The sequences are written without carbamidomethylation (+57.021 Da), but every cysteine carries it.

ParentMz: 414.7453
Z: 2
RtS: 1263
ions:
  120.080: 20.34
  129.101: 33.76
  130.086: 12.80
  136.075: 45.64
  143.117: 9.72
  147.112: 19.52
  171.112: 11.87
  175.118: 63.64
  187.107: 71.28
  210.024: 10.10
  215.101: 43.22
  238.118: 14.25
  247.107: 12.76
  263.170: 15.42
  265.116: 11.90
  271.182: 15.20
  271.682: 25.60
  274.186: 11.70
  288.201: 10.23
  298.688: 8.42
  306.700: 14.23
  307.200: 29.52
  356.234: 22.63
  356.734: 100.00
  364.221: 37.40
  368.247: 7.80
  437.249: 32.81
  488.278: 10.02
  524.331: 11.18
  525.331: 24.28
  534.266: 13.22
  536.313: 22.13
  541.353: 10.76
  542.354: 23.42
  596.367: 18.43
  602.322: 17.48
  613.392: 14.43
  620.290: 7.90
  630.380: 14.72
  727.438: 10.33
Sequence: TPLQIEK
Certainty: 90%
Formula: C37H65N9O12
Monoisotopic mass: 827.4753 Da
Precursor mass error: +0.9 ppm
Bonds covered: 3 of 6
Protein match: T-box transcription factor 18 (sea-1, O02073)
Location: 284-290
Organism: Caenorhabditis elegans
Precursor neutral mass: 827.476 Da
Stretches of unproven order: L3-E6
Ion assignments:
| m/z | ion |
|---|---|
| 129.101 | y1-18 |
| 130.086 | y1-17 |
| 147.112 | y1 |
| 171.112 | a2 |
| 364.221 | y6^2 |
| 536.313 | b5-17 |
| 630.380 | y5 |
| 727.438 | y6 |

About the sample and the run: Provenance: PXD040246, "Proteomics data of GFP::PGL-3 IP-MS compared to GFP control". Taxonomy: Caenorhabditis elegans. Recorded for this sample: material: embryos; treatment: heat stress (26 °C); extract: GFP-Trap immunoprecipitation. The peptides come from proteins digested with trypsin. The peptide ions were fragmented by HCD; the mass spectrometer was Orbitrap Exploris 480.